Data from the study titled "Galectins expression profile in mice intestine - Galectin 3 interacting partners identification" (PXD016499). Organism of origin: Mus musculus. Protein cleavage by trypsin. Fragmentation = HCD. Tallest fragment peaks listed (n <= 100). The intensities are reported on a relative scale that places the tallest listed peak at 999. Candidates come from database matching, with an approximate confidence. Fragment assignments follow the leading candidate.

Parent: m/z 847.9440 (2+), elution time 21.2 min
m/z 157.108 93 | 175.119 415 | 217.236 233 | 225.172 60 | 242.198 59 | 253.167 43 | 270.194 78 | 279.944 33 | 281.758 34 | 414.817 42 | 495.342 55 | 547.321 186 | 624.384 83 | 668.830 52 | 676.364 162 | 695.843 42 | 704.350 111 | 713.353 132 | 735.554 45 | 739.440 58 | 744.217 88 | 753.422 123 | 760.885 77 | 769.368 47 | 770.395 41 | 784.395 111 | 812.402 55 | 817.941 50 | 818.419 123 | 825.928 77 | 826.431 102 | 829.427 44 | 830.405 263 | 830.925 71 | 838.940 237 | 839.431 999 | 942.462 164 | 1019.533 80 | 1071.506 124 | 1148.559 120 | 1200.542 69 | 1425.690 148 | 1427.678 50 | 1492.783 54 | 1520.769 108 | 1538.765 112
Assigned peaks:
- y(1) +R, 175.119
- y(5), 547.321
- y(6) +E, 676.364
- y(8) +HE, 942.462
- y(9) +E, 1071.506
- y(10) +E, 1200.542
- y(12) +PK, 1425.690
- y(12)^2, 713.353
- y(13) +L, 1538.765
- b(2) +RL, 270.194
- b(4) +PK, 495.342
- b(5) +E, 624.384
- b(6) +E, 753.422
- b(8) +HE, 1019.533
- b(9) +E, 1148.559
- b(11)^2 +TS, 668.830
- b(12)^2 +A, 704.350
- b(13) +I, 1520.769
- b(13)^2, 760.885
- y(1)-18, 157.108
- b(2)-17, 253.167
- b(12)-17^2, 695.843
- a(2), 242.198
- a(13), 1492.783
- parent-18^2, 838.940
- parent-17^2, 839.431
Best hit: RLPKEEHEETSAIR (prob. 0.99)
Molecular formula: C71H119N23O25
Theoretical neutral mass: 1693.8747 Da
Share of listed intensity explained: 71%
Protein: SEC24 homolog D, COPII coat complex component (Sec24d, Q6NXL1)
Protein's organism: Mus musculus
Observed mass: 1693.873 Da
Residues whose order the peaks leave open: P3-K4, H7-E8, T10-S11